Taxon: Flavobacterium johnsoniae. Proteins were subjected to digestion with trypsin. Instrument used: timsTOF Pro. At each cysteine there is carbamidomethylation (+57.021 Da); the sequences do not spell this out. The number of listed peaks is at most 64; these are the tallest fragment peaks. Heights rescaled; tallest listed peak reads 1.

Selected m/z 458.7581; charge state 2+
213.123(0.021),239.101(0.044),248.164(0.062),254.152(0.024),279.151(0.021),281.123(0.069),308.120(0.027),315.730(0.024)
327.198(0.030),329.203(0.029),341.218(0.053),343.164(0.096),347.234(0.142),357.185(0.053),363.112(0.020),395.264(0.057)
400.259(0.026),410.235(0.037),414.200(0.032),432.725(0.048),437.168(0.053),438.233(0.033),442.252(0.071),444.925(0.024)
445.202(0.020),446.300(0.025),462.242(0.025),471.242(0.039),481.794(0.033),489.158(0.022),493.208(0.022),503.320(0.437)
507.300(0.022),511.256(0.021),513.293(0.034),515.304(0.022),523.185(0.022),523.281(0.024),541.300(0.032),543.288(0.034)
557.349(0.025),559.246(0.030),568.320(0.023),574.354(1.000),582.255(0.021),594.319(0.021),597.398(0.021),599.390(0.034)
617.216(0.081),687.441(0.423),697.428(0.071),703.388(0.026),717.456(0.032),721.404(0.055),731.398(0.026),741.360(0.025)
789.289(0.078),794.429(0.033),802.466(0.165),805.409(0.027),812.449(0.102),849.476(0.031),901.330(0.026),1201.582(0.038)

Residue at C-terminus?
Lysine, symbol K.

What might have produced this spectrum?
NDLAGVVTK, probability 0.99

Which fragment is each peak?
248.164 → y2
341.218 → internal-LAGV
343.164 → b3
347.234 → y3
414.200 → b4
446.300 → y4
503.320 → y5
574.354 → y6
687.441 → y7
802.466 → y8

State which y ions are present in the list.
y2, y3, y4, y5, y6, y7 and y8.

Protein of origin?
SusD family protein (SAMN05444388_10927, A0A1M5RW15), residues 231 to 239.

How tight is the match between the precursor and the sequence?
That is an error of -1.0 ppm, since the calculated m/z is 458.7585.